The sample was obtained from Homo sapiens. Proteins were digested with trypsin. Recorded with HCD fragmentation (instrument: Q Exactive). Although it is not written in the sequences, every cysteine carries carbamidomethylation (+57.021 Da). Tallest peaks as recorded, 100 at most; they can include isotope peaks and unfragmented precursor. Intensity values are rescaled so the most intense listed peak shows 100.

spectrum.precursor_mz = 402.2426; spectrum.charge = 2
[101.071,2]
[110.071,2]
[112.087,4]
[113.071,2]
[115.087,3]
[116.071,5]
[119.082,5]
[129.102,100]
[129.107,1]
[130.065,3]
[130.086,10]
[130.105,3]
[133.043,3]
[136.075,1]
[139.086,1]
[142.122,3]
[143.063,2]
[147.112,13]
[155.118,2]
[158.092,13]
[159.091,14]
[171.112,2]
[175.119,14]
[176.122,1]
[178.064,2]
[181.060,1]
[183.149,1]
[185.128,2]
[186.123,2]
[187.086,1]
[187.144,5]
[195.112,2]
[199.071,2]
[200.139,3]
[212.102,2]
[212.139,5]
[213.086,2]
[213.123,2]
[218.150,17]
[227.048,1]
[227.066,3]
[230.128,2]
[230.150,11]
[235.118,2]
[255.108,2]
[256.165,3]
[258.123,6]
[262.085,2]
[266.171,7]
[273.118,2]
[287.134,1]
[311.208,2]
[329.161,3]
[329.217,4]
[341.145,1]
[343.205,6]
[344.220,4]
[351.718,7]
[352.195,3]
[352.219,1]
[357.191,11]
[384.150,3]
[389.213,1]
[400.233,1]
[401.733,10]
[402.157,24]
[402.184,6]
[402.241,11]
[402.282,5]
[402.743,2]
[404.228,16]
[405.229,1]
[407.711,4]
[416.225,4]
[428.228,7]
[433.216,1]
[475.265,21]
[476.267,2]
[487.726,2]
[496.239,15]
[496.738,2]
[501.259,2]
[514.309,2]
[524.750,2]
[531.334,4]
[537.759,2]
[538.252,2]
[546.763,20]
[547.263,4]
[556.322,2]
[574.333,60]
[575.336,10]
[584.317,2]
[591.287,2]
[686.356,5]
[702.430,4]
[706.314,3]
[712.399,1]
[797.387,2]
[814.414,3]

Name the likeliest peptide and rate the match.
* TKVAWAK (confidence 99%)

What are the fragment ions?
129.10	y1-H2O+
130.09	y1-NH3+
147.11	y1+
159.09	imm W
200.14	y2-H2O+
212.14	b2-H2O+
213.12	b2-NH3+
218.15	y2+
230.15	b2+
311.21	b3-H2O+
329.16	int AWA
329.22	b3+
343.21	y6-NH3++
351.72	y6++
352.22	y6++ M+1
357.19	int VAW
402.24	precursor++
402.74	precursor++ M+1
404.23	y3+
405.23	y3+ M+1
428.23	int VAWA
475.27	y4+
476.27	y4+ M+1
574.33	y5+
575.34	y5+ M+1
702.43	y6+

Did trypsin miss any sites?
missed=1; after K2.